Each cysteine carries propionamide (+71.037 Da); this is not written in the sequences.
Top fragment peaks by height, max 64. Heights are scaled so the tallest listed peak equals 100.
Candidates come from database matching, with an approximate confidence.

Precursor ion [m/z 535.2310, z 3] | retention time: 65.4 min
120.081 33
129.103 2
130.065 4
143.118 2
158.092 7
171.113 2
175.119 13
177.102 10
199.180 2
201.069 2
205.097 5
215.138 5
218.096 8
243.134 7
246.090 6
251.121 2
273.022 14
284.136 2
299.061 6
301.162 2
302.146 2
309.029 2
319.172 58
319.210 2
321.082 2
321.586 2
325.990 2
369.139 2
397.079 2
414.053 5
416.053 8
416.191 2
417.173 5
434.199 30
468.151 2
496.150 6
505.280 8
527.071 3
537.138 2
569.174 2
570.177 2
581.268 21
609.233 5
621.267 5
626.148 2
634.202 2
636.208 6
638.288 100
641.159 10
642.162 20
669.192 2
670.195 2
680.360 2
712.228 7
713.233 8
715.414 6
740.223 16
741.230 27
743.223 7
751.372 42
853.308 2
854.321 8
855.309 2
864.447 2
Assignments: y(6) = 638.288, y(3) = 319.172, y(7) = 751.372, immonium F = 120.081, y(4) = 434.199, y(5) = 581.268, b(6) = 740.223, y(1) = 175.119, b(5) = 641.159, internal GF-CO = 177.102, a(2) = 218.096, y(1)-NH3 = 158.092, a(6) = 712.228, b(2) = 246.090, y(4)-NH3 = 417.173, y(6)-NH3 = 621.267, internal GF = 205.097, b(7) = 853.308, y(3)-NH3 = 302.146, y(4)-H2O = 416.191, y(3)-H2O = 301.162, internal LG-CO = 143.118, internal LG = 171.113
Sequence: ACNLDVILGFDGSR with an iron(III) ion in place of three protons (+52.911 Da); the site is not settled (90%)
Protein: Collagen alpha-3(VI) chain (COL6A3, P12111); Location: 1834-1847; Taxon: Homo sapiens

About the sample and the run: The sample analysed here came from Homo sapiens. The proteins underwent trypsin digestion. MS instrument: Q Exactive HF | fragmentation: HCD.